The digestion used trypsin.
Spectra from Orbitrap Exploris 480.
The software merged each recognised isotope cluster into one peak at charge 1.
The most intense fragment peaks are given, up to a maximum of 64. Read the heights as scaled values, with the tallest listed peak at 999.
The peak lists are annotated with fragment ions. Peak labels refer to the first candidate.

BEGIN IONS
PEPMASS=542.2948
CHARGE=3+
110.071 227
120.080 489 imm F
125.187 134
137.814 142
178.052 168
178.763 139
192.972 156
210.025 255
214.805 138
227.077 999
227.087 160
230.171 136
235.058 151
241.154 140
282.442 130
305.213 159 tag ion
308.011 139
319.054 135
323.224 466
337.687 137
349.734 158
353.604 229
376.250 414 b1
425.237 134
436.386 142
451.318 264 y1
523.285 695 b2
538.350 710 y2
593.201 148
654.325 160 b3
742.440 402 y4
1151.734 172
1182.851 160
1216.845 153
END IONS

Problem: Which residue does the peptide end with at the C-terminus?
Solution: K, lysine.

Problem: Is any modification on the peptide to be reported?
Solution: Yes. On the peptide: a TMTpro tag on the N-terminus, oxidation on M2 and a TMTpro tag on K9.

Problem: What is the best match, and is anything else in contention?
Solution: (tmtpro)-AM(ox)MTQGFSK(tmtpro) [near certain, 98%]